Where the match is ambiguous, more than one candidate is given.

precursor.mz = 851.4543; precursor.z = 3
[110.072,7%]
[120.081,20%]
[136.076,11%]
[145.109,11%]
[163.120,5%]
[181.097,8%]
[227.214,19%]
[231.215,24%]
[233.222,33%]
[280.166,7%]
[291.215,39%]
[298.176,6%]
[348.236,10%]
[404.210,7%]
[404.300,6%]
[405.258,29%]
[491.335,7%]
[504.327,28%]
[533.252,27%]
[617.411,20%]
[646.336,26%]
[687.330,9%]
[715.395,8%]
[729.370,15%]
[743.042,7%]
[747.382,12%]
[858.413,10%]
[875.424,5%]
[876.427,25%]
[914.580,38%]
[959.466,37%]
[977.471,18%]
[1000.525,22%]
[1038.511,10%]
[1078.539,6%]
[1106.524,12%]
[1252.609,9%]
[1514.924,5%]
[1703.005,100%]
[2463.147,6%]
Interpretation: [iTRAQ4plex]-MQELTETFQIDGTPTVIVGGK[iTRAQ4plex]
Chance of being right: 99%
Theoretical neutral mass: 2551.3447 Da
Share of listed intensity explained: 58%
Measured neutral mass: 2551.341 Da
Stretches of unproven order: M1-Q2, F8-Q9, I10-T13, P14-V16
Peak annotations: 120.08 immonium F, 145.11 whole tag, 280.17 internal PTV-H2O, 291.22 y1, 298.18 internal PTV, 348.24 y2, 404.21 b2, 405.26 y3, 504.33 y4, 533.25 b3, 617.41 y5, 646.34 b4, 729.37 b5-H2O, 747.38 b5, 858.41 b6-H2O, 876.43 b6, 914.58 y8, 959.47 b7-H2O, 977.47 b7, 1106.52 b8-H2O, 1252.61 b9

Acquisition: Organism(s): Neisseria gonorrhoeae. Experimental condition: material: cells; medium: GC agar; time: 20 h growth; extract: whole-cell lysate, tryptic peptides; itraq channels: reference strain ATCC 49226 (114) and three cephalosporin-resistant clinical isolates (115, 116, 117). The peptides come from proteins digested with trypsin. Recorded on Q Exactive.